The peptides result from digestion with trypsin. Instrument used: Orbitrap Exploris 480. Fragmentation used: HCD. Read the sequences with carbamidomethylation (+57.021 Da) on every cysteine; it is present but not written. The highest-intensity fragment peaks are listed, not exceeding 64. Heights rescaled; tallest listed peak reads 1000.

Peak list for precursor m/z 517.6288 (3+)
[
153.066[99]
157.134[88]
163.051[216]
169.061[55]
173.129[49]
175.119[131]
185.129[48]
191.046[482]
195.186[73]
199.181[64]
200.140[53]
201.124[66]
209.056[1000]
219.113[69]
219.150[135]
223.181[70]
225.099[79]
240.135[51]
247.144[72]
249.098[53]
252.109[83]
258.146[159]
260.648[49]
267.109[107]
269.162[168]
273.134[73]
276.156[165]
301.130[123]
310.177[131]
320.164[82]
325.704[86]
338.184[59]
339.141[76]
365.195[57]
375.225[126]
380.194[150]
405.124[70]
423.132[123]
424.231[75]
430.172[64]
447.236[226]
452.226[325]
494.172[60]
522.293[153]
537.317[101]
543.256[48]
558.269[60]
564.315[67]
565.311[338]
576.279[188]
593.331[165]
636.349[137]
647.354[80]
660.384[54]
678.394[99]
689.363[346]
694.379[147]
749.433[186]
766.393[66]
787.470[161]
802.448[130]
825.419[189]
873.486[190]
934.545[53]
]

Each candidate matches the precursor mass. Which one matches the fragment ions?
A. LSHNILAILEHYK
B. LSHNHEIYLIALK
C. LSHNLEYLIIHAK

A, which is LSHNILAILEHYK.

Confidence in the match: confident
Fragment assignments:
310.177  y2
447.236  y3
576.279  y4
689.363  y5
802.448  y6
873.486  y7
201.124  b2
338.184  b3
452.226  b4
565.311  b5
678.394  b6
749.433  b7
558.269  y4-H2O
660.384  b6-H2O
694.379  b12-NH3 2+
173.129  a2
424.231  a4
537.317  a5
339.141  internal SHN
365.195  internal HNI
380.194  internal LEH
430.172  internal EHY
543.256  internal LEHY